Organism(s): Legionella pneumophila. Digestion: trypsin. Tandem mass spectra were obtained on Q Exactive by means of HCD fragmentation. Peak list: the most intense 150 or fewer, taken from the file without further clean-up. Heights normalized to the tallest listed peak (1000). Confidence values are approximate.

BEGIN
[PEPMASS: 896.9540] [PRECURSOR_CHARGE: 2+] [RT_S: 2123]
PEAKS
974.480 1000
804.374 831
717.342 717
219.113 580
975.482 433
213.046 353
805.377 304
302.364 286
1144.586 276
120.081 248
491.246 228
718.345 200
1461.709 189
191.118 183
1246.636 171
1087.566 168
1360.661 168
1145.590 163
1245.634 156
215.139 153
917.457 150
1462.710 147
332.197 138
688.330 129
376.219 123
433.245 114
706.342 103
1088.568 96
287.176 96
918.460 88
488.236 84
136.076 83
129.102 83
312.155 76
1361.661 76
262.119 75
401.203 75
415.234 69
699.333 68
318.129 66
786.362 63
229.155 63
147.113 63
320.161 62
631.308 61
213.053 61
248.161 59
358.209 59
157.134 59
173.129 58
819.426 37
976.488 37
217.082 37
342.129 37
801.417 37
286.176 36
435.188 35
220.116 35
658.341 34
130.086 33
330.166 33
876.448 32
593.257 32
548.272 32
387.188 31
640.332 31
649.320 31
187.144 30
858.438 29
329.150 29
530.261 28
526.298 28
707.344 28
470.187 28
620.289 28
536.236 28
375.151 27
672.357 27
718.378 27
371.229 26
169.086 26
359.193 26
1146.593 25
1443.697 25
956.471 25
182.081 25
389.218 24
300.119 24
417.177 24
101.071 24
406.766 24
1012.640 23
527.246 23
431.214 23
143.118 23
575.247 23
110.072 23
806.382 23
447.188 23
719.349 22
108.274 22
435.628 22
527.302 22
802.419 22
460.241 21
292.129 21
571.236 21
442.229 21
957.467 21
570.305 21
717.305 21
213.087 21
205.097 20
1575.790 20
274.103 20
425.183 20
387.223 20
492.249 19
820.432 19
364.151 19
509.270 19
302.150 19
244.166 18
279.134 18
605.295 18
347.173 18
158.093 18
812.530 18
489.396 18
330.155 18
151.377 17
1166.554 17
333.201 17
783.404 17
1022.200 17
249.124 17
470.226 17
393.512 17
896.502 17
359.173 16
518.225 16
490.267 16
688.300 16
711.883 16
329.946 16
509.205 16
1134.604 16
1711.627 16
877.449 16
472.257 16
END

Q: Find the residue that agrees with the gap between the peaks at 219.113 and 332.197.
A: The spacing comes out at 113.084. That corresponds to leucine or isoleucine (L/I), residue mass 113.084.

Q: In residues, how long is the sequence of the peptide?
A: 17 residues in total.

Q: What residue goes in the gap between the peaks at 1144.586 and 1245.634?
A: The gap is 101.048, which matches threonine (T), residue mass 101.048.

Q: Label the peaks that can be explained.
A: immonium Q (101.071), immonium F (120.081), y1-H2O+ (129.102), y1-NH3+ (130.086), y1+ (147.113), IT-CO internal (187.144), a2+ (191.118), IT internal (215.139), TD internal (217.082), b2+ (219.113), b2+ 13C (220.116), y2+ (248.161), DTG internal (274.103), AIT internal (286.176), TDT-H2O internal (300.119), ITD-H2O internal (312.155), TDT internal (318.129), ITD internal (330.166), b3+ (332.197), b3+ 13C (333.201), PED internal (342.129), y3-H2O+ (358.209), y3-NH3+ (359.193), IGIS internal (371.229), TDTG internal (375.151), y3+ (376.219), DTGI internal (387.188), AITD internal (401.203), b4-H2O+ (415.234), ITDT internal (431.214), b4+ (433.245), PEDQ internal (470.187), y4+ (491.246), y4+ 13C (492.249), b5-H2O+ (530.261), b5+ (548.272), PEDQT internal (571.236), y5+ (620.289), b6-H2O+ (631.308), b6+ (649.320), b7-H2O+ (688.330), y6-H2O+ (699.333), b7+ (706.342), b7+ 13C (707.344), y6+ (717.342), y6+ 13C (718.345), y6+ 13C2 (719.349), y7-H2O+ (786.362), b8-H2O+ (801.417), b8-H2O+ 13C (802.419), y7+ (804.374), y7+ 13C (805.377), y7+ 13C2 (806.382), b8+ (819.426), b8+ 13C (820.432), b9-H2O+ (858.438), b9+ (876.448), b9+ 13C (877.449), y8+ (917.457), y8+ 13C (918.460), y9-H2O+ (956.471), y9-H2O+ 13C (957.467), y9+ (974.480), y9+ 13C (975.482), y9+ 13C2 (976.488), y10+ (1087.566), y10+ 13C (1088.568), y11+ (1144.586), y11+ 13C (1145.590), y11+ 13C2 (1146.593), y12+ (1245.634), y12+ 13C (1246.636), y13+ (1360.661), y13+ 13C (1361.661), y14-H2O+ (1443.697), y14+ (1461.709), y14+ 13C (1462.710)

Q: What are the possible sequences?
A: FAITDTGIGISPEDQTK
Chance of being right: 99%

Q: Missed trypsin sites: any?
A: It has none.

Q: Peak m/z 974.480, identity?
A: At m/z 974.480 the ion is y9+, which denotes the last 9 residues (GISPEDQTK), charge 1+.

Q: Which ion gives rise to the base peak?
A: The ion observed at m/z 974.480 is y9+. It represents the last 9 residues (GISPEDQTK), charge 1+.